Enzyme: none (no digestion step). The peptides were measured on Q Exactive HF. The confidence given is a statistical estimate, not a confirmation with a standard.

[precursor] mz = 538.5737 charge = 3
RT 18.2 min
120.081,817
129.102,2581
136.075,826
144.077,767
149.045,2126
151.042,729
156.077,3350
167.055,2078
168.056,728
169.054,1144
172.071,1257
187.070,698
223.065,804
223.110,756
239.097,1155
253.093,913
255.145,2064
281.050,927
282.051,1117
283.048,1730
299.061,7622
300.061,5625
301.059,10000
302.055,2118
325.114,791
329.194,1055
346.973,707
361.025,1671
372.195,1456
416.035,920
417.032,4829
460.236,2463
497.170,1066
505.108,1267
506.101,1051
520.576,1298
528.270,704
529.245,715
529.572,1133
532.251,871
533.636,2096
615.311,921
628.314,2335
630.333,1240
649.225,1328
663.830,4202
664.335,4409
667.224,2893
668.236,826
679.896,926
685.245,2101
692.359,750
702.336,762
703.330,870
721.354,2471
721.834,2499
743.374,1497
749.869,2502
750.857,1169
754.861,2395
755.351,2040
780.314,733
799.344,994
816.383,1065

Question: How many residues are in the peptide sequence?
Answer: Residues: 15.

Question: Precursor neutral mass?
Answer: Evaluating 3 × (m/z − 1.00728) gives 1612.699 Da.

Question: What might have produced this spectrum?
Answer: HDDESTINSSSSVVH (confidence 99%)

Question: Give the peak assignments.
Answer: 156.077 is y1, 253.093 is b2, 255.145 is y2, 497.170 is b4, 528.270 is y5, 615.311 is y6, 667.224 is b6-H2O, 685.245 is b6, 702.336 is y7, 780.314 is b7-H2O, 799.344 is y8-NH3, 816.383 is y8

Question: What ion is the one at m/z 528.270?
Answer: mz=528.270; ion=y5; description=the last 5 residues (SSVVH), charge 1+

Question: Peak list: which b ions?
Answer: b2, b4 and b6.